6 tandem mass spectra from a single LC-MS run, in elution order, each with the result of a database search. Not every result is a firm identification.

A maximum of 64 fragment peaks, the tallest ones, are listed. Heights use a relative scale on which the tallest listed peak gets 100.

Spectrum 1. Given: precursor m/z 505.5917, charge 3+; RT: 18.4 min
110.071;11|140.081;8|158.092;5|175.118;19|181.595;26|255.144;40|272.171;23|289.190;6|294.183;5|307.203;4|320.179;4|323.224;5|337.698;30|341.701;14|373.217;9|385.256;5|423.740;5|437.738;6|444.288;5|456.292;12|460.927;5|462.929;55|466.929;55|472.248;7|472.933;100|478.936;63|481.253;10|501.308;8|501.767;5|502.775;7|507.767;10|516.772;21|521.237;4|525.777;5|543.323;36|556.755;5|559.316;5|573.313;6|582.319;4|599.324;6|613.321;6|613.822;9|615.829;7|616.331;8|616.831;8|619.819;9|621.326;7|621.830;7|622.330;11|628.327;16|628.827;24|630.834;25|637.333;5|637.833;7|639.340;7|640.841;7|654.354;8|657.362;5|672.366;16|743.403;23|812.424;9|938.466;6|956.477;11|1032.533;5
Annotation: 175.118 -> y1, 272.171 -> y2, 385.256 -> y3, 456.292 -> y4, 543.323 -> y5, 672.366 -> y6, 743.403 -> y7, 158.092 -> y1-NH3, 255.144 -> y2-NH3, 654.354 -> y6-H2O, 812.424 -> y8-H3PO4, 956.477 -> y10-H3PO4, 501.308 -> b2-NH3, 294.183 -> b3-H2O 2+, 337.698 -> b4-H3PO4 2+, 373.217 -> b5-H3PO4 2+, 437.738 -> b6-H3PO4 2+, 481.253 -> b7-H3PO4 2+, 521.237 -> b7-H2O 2+, 1032.533 -> b8-H3PO4, 516.772 -> b8-H3PO4 2+, 556.755 -> b8-H2O 2+, 573.313 -> b9-H3PO4 2+, 472.933 -> prec-H3PO4 3+
Leading candidate: (+304.21)-RGSS(+79.97)AESALPR (50%); alternatively (+304.21)-RGS(+79.97)SAESALPR (45%)
Too few site-determining ions to place the modification firmly.

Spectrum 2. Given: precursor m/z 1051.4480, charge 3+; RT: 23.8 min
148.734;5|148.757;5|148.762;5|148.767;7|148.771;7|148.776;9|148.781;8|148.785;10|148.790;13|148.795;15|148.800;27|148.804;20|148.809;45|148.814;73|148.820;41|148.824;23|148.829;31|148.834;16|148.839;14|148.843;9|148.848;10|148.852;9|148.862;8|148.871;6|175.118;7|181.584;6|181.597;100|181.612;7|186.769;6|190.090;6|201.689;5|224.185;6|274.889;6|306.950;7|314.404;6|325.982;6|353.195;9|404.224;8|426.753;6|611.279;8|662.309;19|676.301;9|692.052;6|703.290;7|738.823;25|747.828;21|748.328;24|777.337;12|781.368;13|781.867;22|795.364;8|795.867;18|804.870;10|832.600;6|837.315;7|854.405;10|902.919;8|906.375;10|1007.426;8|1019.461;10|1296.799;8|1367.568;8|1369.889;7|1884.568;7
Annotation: 175.118 -> y1, 404.224 -> y3, 662.309 -> y5, 777.337 -> y6, 906.375 -> y7, 1007.426 -> y8, 353.195 -> b3 2+, 611.279 -> b7 2+, 738.823 -> b10-H3PO4 2+, 795.364 -> b11-H3PO4 2+
Leading candidate: (+304.21)-REDEEEEEGS(+79.97)IVNGSTTEDEEQTR (75%); alternatively (+304.21)-REDEEEEEGSIVNGS(+79.97)TTEDEEQTR (10%); alternatively (+304.21)-REDEEEEEGSIVNGST(+79.97)TEDEEQTR (5%)
Too few site-determining ions to place the modification firmly.

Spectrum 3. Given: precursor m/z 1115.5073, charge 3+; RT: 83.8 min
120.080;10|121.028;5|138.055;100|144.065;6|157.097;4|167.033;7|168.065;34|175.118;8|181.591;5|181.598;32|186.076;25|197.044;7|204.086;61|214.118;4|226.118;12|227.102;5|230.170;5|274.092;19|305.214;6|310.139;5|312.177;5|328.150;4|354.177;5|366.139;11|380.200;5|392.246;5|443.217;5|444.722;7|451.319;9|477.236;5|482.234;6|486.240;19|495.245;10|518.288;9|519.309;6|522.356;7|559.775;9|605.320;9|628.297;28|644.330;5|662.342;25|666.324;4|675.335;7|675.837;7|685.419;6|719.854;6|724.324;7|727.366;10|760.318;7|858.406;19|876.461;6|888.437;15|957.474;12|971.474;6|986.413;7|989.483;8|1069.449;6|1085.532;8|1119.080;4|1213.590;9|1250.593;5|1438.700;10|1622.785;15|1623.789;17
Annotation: 175.118 -> y1, 312.177 -> y2, 443.217 -> y3, 628.297 -> y5, 727.366 -> y6, 858.406 -> y7, 957.474 -> y8, 1085.532 -> y9, 1213.590 -> y10, 1438.700 -> y12, 719.854 -> y12 2+, 1622.785 -> y14, 392.246 -> b1, 760.318 -> b5, 986.413 -> b7, 518.288 -> b3-H3PO4, 605.320 -> b4-H3PO4, 662.342 -> b5-H3PO4, 888.437 -> b7-H3PO4, 989.483 -> b8-H3PO4, 1069.449 -> b8-H2O, 1250.593 -> b10-H3PO4, 310.139 -> int(PET-H2O), 328.150 -> int(PET), 354.177 -> int(PQQ), 482.234 -> int(PQQQ), 666.324 -> int(PSPQQQ), 120.080 -> Imm-F, 305.214 -> tag ion, 1623.789 -> y14 isotope
Leading candidate: (+304.21)-SGS(+79.97)SGPETFNVGSMPSPQQQVMVGQMHR (60%); alternatively (+304.21)-SGSS(+79.97)GPETFNVGSMPSPQQQVMVGQMHR (30%); alternatively (+304.21)-S(+79.97)GSSGPETFNVGSMPSPQQQVMVGQMHR (5%)
Too few site-determining ions to place the modification firmly.

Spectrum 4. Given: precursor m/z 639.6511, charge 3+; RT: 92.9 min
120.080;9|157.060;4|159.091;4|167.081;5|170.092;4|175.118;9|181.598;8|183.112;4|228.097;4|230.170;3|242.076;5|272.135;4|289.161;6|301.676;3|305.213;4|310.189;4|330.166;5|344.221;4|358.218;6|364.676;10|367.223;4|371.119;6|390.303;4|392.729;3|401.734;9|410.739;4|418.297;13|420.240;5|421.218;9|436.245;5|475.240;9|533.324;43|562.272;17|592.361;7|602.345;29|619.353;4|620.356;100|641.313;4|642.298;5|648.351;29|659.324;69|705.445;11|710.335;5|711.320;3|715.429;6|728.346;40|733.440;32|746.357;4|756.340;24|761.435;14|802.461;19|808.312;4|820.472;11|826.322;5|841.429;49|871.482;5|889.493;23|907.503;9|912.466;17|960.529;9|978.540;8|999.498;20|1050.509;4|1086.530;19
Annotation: 175.118 -> y1, 289.161 -> y2, 475.240 -> y3, 562.272 -> y4, 659.324 -> y5, 330.166 -> y5 2+, 826.322 -> y6, 418.297 -> b1, 533.324 -> b2, 620.356 -> b3, 733.440 -> b4, 820.472 -> b5, 907.503 -> b6, 978.540 -> b7, 272.135 -> y2-NH3, 641.313 -> y5-H2O, 642.298 -> y5-NH3, 728.346 -> y6-H3PO4, 808.312 -> y6-H2O, 364.676 -> y6-H3PO4 2+, 841.429 -> y7-H3PO4, 421.218 -> y7-H3PO4 2+, 912.466 -> y8-H3PO4, 999.498 -> y9-H3PO4, 1086.530 -> y10-H3PO4, 602.345 -> b3-H2O, 715.429 -> b4-H2O, 802.461 -> b5-H2O, 889.493 -> b6-H2O, 960.529 -> b7-H2O, 390.303 -> a1, 592.361 -> a3, 705.445 -> a4, 159.091 -> Imm-W, 305.213 -> tag ion
Leading candidate: (+304.21)-LDSLSSAIS(+79.97)PSWNR (99%)
Theoretical neutral mass: 1915.9365 Da
Residues whose order the peaks leave open: none

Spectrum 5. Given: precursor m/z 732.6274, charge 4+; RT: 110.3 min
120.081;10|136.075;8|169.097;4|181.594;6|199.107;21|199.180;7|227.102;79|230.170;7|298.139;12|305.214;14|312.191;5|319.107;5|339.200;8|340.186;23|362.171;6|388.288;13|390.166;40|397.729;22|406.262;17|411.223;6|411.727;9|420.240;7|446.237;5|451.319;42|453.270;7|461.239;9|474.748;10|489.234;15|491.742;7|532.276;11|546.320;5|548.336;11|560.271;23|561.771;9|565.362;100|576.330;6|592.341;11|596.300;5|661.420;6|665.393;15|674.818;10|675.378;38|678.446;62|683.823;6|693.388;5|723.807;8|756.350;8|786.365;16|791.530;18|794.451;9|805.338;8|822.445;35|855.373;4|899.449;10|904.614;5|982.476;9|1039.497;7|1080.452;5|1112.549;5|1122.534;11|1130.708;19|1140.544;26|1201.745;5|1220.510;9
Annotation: 451.319 -> y1, 565.362 -> y2, 678.446 -> y3, 791.530 -> y4, 904.614 -> y5, 1130.708 -> y7, 1201.745 -> y8, 406.262 -> b1, 592.341 -> b2, 1080.452 -> b5, 548.336 -> y2-NH3, 661.420 -> y3-NH3, 675.378 -> b3-H3PO4, 822.445 -> b4-H3PO4, 982.476 -> b5-H3PO4, 1039.497 -> b6-H3PO4, 1140.544 -> b7-H3PO4, 1220.510 -> b7-H2O, 169.097 -> int(AP), 199.107 -> int(TP), 227.102 -> int(PE), 298.139 -> int(APE), 319.107 -> int(C(+57.02)GT), 340.186 -> int(PEI), 390.166 -> int(PEY), 411.223 -> int(APEI), 453.270 -> int(PEII), 489.234 -> int(PEYV), 560.271 -> int(PEYVA), 120.081 -> Imm-F, 136.075 -> Imm-Y, 305.214 -> tag ion
Leading candidate: (+304.21)-TWT(+79.97)FC(+57.02)GTPEYVAPEIILNK(+304.21) (99%)
Theoretical neutral mass: 2926.4837 Da
Residues whose order the peaks leave open: T3-C5, G6-V11, P13-E14

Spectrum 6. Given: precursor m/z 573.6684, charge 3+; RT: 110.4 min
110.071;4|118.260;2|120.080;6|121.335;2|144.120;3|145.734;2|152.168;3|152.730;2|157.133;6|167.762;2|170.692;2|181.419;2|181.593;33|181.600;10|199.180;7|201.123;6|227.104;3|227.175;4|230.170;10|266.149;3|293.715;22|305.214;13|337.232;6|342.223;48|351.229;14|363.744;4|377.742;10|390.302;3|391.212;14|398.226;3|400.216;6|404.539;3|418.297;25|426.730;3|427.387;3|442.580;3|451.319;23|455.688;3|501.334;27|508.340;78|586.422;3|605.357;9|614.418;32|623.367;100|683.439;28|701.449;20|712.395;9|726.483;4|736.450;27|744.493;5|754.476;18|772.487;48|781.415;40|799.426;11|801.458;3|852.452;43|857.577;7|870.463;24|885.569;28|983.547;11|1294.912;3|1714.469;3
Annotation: 451.319 -> y1, 508.340 -> y2, 623.367 -> y3, 736.450 -> y4, 418.297 -> b1, 712.395 -> b3, 799.426 -> b4, 870.463 -> b5, 983.547 -> b6, 605.357 -> y3-H2O, 501.334 -> b2-H3PO4, 614.418 -> b3-H3PO4, 701.449 -> b4-H3PO4, 781.415 -> b4-H2O, 772.487 -> b5-H3PO4, 852.452 -> b5-H2O, 885.569 -> b6-H3PO4, 390.302 -> a1, 199.180 -> int(LL-CO), 201.123 -> int(LS), 227.175 -> int(LL), 305.214 -> tag ion
Leading candidate: (+304.21)-LT(+79.97)LSALLDGK(+304.21) (85%); alternatively (+304.21)-LT(+79.97)LSALIDGK(+304.21) (15%)
Leucine and isoleucine cannot be told apart here.
Theoretical neutral mass: 1717.9876 Da
Residues whose order the peaks leave open: T2-L3

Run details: The sample under study is from Mus musculus. Urea lysis, reduction/alkylation, Lys-C/trypsin digestion, TMT16plex (heart, kidney) or TMT11plex (liver) labelling with pooled reference channel, Fe-NTA phosphopeptide enrichment; nanoLC on Orbitrap Eclipse/Lumos, SPS-MS3, FAIMS. Conditions of this sample: strain: Collaborative Cross strains (mixed in multiplex); material: heart; treatment: fasted 6 hours; extract: Fe-NTA phosphopeptide enrichment; multiplexed samples: male and female mice of 58 Collaborative Cross strains plus pooled reference. Proteolysis: trypsin. Frag. method: HCD.